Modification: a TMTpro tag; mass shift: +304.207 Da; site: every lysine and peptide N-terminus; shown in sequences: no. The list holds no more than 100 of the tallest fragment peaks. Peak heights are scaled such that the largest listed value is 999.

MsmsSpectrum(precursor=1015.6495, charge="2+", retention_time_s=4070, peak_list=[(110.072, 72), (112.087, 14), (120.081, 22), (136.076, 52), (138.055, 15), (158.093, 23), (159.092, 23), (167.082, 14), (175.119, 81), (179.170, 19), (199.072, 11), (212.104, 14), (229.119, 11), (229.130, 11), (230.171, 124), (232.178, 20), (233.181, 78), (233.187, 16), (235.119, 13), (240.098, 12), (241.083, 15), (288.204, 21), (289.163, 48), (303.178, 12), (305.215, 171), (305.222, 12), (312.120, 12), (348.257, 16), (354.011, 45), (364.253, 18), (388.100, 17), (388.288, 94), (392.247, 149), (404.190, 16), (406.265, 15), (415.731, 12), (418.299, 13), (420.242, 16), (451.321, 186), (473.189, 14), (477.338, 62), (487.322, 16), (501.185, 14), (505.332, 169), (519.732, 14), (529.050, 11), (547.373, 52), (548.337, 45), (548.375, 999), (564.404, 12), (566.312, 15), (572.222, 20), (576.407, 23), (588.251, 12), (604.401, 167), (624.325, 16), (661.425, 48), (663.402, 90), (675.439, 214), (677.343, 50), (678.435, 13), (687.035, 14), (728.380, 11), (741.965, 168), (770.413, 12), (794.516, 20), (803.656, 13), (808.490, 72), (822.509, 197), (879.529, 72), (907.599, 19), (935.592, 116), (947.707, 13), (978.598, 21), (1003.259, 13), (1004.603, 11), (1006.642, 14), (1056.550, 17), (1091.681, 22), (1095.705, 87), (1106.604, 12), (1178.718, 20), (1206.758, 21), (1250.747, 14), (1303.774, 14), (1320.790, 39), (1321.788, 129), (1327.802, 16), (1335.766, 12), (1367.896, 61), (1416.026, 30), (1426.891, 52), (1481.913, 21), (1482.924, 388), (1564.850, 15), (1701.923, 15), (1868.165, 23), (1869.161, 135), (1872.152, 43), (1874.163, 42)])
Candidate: SIVAFLKDPK
How sure: 99%
Next best: nothing close
Modifications: only the fixed ones | Chemical formula: C77[13C]21H163N15[15N]6O23 | Matched intensity: 64% | Bonds covered: 9 of 9
Peak identities: imm(F) (120.081) | cleaved tag (305.215) | a(1) (364.253) | b(1) (392.247) | y(1) (451.321) | a(2) (477.338) | b(2)-H2O (487.322) | b(2) (505.332) | int(KD) (548.337) | y(2) (548.375) | a(3) (576.407) | b(3) (604.401) | int(LKD) (661.425) | y(3) (663.402) | b(4) (675.439) | y(6)^2 (678.435) | b(8)^2 (741.965) | a(5) (794.516) | int(FLKD) (808.490) | b(5) (822.509) | a(6) (907.599) | b(6) (935.592) | p-H2O^2 (1006.642) | y(4) (1095.705) | b(7) (1367.896) | y(7) (1426.891) | b(8) (1482.924)

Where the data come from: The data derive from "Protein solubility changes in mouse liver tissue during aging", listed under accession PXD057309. Taxon: Mus musculus. The sample: run type: fraction series; material: liver; fraction: 22. Digestion was done with trypsin. Instrument: Orbitrap Exploris 480 (fragmentation by HCD).